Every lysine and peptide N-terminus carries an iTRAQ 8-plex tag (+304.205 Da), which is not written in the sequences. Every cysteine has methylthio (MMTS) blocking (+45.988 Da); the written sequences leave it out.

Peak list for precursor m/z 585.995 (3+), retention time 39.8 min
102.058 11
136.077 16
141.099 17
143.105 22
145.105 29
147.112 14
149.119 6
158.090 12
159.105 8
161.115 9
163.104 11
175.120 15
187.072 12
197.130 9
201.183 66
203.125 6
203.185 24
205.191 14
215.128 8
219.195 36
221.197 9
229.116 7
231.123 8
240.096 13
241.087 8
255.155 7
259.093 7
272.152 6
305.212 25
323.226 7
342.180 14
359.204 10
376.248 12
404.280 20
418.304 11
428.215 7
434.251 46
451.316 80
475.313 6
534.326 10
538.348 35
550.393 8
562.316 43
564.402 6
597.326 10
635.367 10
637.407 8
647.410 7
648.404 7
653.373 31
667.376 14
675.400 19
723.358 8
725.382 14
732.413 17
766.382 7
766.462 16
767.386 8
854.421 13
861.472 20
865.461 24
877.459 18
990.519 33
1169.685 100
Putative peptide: EQLGEEIDSK [0.90]
Modified residues: only the fixed ones; Chemical formula: C61[13C]14H126N18[15N]2O27; Calculated monoisotopic mass: 1754.9512 Da; Matched intensity: 35%; Cleavages seen: 9 of 9; Protein match: Nucleolar RNA helicase 2 (DDX21, Q9NR30); Residues: 659-668; Measured neutral mass: 1754.963 Da
Explained peaks: 305.212 is tag ion, 428.215 is internal QLGE, 434.251 is b1, 451.316 is y1, 534.326 is a2, 538.348 is y2, 562.316 is b2, 635.367 is y3-H2O, 647.410 is a3, 653.373 is y3, 675.400 is b3, 732.413 is b4, 766.462 is y4, 861.472 is b5, 990.519 is b6

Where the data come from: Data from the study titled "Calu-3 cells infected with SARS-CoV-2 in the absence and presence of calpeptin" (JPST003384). Source species: Homo sapiens. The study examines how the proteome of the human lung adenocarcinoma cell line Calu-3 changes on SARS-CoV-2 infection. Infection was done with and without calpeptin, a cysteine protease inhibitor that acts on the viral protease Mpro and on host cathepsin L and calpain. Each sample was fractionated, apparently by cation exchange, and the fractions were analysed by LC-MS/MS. Experimental condition: strain: Calu-3; material: cells. Proteins were digested with trypsin. The experiment used TripleTOF 5600 as its mass spectrometer.